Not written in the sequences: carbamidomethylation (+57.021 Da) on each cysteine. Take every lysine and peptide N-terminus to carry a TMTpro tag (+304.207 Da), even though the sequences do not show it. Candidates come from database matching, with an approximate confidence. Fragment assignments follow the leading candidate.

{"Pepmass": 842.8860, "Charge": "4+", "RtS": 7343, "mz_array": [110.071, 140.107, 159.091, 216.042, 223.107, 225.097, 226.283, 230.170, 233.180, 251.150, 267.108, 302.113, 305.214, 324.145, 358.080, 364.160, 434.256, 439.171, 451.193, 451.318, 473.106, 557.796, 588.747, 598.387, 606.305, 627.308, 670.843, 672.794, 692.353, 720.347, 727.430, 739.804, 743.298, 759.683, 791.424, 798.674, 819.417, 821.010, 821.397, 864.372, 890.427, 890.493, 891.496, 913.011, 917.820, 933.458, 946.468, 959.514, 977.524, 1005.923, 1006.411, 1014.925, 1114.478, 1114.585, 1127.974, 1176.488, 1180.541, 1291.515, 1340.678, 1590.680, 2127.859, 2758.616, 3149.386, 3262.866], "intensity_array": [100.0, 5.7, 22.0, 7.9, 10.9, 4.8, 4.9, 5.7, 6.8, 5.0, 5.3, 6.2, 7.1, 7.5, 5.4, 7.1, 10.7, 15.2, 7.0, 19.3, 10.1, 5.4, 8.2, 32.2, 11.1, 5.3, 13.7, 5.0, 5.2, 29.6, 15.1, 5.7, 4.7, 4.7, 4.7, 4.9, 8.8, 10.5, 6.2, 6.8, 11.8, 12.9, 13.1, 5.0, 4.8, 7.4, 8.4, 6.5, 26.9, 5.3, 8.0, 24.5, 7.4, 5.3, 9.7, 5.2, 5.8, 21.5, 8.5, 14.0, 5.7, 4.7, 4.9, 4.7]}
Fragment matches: 110.071 immonium H, 159.091 immonium W, 216.042 immonium Y(ph), 225.097 internal-HS, 251.150 internal-IH, 267.108 internal-EH, 302.113 internal-DW, 305.214 whole tag, 324.145 internal-HW, 358.080 internal-NY[Phospho], 364.160 internal-PEH, 434.256 b1, 439.171 internal-HWD, 451.193 internal-PEHS, 451.318 y1, 473.106 internal-NY[Phospho]D, 557.796 y6++, 598.387 y2, 606.305 b3, 670.843 y8++, 692.353 a4, 720.347 b4, 727.430 y3, 743.298 internal-PEHSYE, 791.424 a5, 819.417 b5, 821.397 y10++, 864.372 b11++, 890.493 y4, 891.496 y4 isotope, 933.458 b6, 946.468 y12++, 959.514 y5-H2O, 977.524 y5, 1005.923 b13-H2O++, 1006.411 b13-NH3++, 1014.925 b13++, 1114.585 y6, 1127.974 b15++, 1176.488 b7, 1291.515 b8, 1340.678 y8, 1590.680 b10
Candidates:
1. EGDNVNY[Phospho]DWIHWDPEHSYEFK (very strong)
PTMs: phosphorylation on Y7 | Elemental formula: C139[13C]14H209N32[15N]4O48P | Calculated monoisotopic mass: 3367.5109 Da | Explained intensity: 81% | Cleavages seen: 17 of 20 | Species: Homo sapiens | Precursor neutral mass: 3367.515 Da | Order not fixed by the main ion series: G2-D3, W12-D13, P14-E15

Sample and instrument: The sample is from Homo sapiens. The sample: material: cultured cancer cells; medium: RPMI-1640 with 10% FBS; extract: phosphotyrosine peptide immunoprecipitation then Fe-NTA enrichment. The digestion used trypsin. Recorded with HCD fragmentation (instrument: Orbitrap Exploris 480).